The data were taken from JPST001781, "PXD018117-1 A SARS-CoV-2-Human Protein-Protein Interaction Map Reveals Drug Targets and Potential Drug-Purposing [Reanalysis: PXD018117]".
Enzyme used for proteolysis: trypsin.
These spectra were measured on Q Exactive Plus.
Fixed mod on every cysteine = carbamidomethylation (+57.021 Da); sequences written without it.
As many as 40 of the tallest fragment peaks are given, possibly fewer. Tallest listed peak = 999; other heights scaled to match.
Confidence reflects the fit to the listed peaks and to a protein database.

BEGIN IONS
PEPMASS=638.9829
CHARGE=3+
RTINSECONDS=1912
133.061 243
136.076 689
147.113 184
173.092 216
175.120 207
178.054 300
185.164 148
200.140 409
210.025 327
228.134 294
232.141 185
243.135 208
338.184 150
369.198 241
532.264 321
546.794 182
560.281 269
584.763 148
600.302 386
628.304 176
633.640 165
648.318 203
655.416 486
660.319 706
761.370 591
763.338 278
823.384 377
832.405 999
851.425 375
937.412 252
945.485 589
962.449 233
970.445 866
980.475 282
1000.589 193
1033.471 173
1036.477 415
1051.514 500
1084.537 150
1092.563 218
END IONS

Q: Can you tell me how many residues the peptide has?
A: Residues: 16.

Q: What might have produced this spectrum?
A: KESSEVYFLATQYHGR
Confidence in the match: 99%
Also possible: none close

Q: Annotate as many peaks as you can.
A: Imm-Y at 136.076 | b3^2 at 173.092 | y1 at 175.120 | y2 at 232.141 | y3 at 369.198 | y4 at 532.264 | b6 at 660.319 | y6 at 761.370 | b7 at 823.384 | y7 at 832.405 | y8 at 945.485 | b8 at 970.445 | y9 at 1092.563

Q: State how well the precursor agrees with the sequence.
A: The calculated value is m/z 638.9830, and the resulting error is -0.2 ppm.

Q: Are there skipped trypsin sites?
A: missed=1; after K1.